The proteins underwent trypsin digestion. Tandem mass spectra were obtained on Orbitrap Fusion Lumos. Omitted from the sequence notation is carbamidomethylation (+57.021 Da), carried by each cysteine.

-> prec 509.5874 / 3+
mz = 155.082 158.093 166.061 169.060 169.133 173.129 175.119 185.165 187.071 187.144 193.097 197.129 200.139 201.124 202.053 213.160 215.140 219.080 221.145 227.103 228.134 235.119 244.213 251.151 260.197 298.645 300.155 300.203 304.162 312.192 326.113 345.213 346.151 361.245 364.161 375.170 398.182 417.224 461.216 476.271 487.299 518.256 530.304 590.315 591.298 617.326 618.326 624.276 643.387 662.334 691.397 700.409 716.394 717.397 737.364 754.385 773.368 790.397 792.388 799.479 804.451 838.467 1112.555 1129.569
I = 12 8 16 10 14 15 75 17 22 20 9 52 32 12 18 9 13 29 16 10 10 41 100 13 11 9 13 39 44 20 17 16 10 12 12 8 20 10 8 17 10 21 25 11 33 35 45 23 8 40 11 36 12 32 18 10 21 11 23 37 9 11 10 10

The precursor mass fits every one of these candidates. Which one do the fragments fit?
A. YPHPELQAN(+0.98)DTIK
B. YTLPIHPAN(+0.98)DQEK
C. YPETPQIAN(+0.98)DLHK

Candidate A: YPHPELQAN(+0.98)DTIK. b and y ions that find a matching peak: 10 for A, 0 for B and 0 for C.

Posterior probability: 0.98
Labelled peaks:
662.334 → y(6)
591.298 → y(5)
624.276 → b(5)
773.368 → y(7)-NH3
398.182 → b(3)
737.364 → b(6)
476.271 → y(4)
361.245 → y(3)
260.197 → y(2)
790.397 → y(7)
1129.569 → y(10)
1112.555 → y(10)-NH3